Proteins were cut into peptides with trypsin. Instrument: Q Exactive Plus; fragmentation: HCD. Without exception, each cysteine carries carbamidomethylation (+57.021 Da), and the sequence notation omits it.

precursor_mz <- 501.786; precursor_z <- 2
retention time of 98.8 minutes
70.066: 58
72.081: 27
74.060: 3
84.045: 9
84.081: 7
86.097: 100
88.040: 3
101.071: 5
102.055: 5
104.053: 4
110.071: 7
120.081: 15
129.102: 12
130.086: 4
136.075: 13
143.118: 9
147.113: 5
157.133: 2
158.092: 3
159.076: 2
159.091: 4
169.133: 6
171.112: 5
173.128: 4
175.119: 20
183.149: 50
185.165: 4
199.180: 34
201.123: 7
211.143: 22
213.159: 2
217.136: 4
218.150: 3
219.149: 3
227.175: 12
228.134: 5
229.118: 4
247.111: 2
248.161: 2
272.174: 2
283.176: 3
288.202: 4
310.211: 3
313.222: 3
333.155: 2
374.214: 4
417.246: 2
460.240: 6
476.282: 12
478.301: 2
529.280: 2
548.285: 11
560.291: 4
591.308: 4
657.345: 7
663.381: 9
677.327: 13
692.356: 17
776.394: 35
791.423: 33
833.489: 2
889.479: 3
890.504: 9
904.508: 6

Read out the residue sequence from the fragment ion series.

For the precursor at m/z 501.786 in charge state 2+, the neutral mass is 1001.557 Da.

y series (read from the C-terminus; start 19.018, water plus a proton):
y1 175.119: +156.101 = R
y3 417.246: +242.127 = a gap, perhaps E + L/I, or K + N
y4 548.285: +131.039 = M
y5 677.327: +129.042 = E
y6 776.394: +99.067 = V
y7 889.479: +113.085 = L/I
Difference between MH+ and the last y ion: 113.09 = L/I

From these steps alone: LLVEM<gap 242.127>R. Mass does not tell L from I, so L stands for either.

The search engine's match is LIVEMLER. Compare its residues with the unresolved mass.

242.127: LE, 242.127 by calculation
The whole peptide comes to 1001.558 Da, against 1001.557 measured.

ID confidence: 99%
Fragment matches: Imm-V (72.081); Imm-E-18 (84.045); Imm-L/I (86.097); Imm-E (102.055); Imm-M (104.053); y1-17 (158.092); y1 (175.119); a2 (199.180); b2 (227.175); y3 (417.246); y4 (548.285); y5 (677.327); y6 (776.394); y7 (889.479)